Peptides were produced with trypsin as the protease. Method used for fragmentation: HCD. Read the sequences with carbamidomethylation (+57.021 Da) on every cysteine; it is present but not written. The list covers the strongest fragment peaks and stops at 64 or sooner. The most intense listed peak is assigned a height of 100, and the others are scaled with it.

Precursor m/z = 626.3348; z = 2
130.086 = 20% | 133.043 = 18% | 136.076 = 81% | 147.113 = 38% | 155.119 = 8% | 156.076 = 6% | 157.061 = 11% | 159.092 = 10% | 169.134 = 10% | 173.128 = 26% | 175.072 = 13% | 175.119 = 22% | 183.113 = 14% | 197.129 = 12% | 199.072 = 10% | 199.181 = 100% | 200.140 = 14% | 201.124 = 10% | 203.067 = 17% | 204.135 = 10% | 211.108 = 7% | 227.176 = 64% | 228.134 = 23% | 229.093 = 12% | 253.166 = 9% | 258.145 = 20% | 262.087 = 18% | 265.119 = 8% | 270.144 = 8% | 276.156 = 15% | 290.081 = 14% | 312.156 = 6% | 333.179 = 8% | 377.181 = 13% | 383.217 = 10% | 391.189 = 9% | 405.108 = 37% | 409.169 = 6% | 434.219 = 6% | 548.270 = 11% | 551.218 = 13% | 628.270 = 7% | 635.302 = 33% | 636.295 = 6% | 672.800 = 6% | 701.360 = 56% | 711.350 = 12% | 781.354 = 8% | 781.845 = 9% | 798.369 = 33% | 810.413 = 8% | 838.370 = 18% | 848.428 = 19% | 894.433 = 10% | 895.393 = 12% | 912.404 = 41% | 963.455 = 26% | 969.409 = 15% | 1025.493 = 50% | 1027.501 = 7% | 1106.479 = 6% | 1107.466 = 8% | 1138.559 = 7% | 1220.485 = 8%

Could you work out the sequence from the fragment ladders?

Precursor record: m/z 626.3348 | charge 2+ | neutral mass 1250.655 Da.

y series, read from the C-terminus, starting from water plus a proton (19.018):
y1 147.113: +128.095 = K
y2 204.135: +57.022 = G
y3 333.179: +129.044 = E
y4 434.219: +101.040 = T
y5 548.270: +114.051 = N
y6 635.302: +87.032 = S
y7 798.369: +163.067 = Y
y8 912.404: +114.035 = N
y9 1025.493: +113.089 = L/I
y10 1138.559: +113.066 = L/I
MH+ - last y ion: 113.10 = L/I

The match is the peptide ILLNYSNTEGK. Its calculated mass is 1250.651 Da. Caveat: nothing in these steps tells L from I.

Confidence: secure
Ions assigned: {"130.086": "y1-NH3", "136.076": "imm(Y)", "147.113": "y1", "199.181": "a2", "200.140": "LN-CO internal", "204.135": "y2", "227.176": "b2", "228.134": "LN internal", "333.179": "y3", "434.219": "y4", "548.270": "y5", "635.302": "y6", "798.369": "y7", "895.393": "y8-NH3", "912.404": "y8", "1025.493": "y9", "1138.559": "y10"}